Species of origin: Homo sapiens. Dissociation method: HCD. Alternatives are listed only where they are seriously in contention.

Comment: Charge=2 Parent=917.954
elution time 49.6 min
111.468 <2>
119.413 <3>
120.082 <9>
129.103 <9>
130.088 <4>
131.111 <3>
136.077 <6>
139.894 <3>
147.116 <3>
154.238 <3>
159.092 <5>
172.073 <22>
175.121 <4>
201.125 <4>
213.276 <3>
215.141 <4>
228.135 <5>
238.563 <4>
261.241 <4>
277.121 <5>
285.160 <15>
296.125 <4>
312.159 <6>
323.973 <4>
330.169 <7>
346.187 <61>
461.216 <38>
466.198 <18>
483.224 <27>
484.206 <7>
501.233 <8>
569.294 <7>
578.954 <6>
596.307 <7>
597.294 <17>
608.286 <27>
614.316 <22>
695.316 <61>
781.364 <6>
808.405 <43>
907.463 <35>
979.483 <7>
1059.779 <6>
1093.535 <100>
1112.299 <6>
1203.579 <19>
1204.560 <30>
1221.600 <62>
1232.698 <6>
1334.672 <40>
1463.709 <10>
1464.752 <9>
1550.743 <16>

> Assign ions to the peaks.
Imm-F at 120.082; b2 at 172.073; y1 at 175.121; internal-LS at 201.125; internal-NL at 228.135; b3 at 285.160; internal-LSE-H2O at 312.159; internal-LSE at 330.169; y3 at 346.187; y4 at 461.216; b5-H2O at 483.224; b5-NH3 at 484.206; b5 at 501.233; b6-H2O at 596.307; b6-NH3 at 597.294; y5 at 608.286; b6 at 614.316; y6 at 695.316; y7 at 808.405; y8 at 907.463; y10 at 1093.535; y11-H2O at 1203.579; y11-NH3 at 1204.560; y11 at 1221.600; y12 at 1334.672; y13 at 1463.709; y14 at 1550.743

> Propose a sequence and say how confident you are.
GNLSEIQGEVLSFDGNR
Probability: 99%

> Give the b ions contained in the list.
b2, b3, b5 and b6.